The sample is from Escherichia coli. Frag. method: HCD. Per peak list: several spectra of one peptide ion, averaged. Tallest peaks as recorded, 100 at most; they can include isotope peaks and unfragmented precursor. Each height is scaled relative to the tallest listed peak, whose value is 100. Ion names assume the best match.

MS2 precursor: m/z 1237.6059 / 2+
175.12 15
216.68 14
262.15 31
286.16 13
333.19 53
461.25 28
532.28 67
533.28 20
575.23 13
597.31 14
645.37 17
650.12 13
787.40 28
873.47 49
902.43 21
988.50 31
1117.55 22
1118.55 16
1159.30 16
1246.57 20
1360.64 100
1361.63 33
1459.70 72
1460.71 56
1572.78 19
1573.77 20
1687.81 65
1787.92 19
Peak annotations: y1 = 175.12 | y2 = 262.15 | int. WV = 286.16 | y3 = 333.19 | y4 = 461.25 | y5 = 532.28 | y5 iso1 = 533.28 | y6 = 645.37 | b7 = 787.40 | y8 = 873.47 | b8 = 902.43 | y9 = 988.50 | y10 = 1117.55 | y10 iso1 = 1118.55 | y12 = 1360.64 | y12 iso1 = 1361.63 | y13 = 1459.70 | y13 iso1 = 1460.71 | y14 = 1572.78 | y14 iso1 = 1573.77 | y15 = 1687.81
Peptide candidates: {"LASTEWVDIVNEEN[Deamidated]EVIAQASR": "high"}
Chemical formula: C106H168N28O40
Calculated mass: 2473.1973 Da
Share of listed intensity explained: 88%
Bond coverage: 13 of 21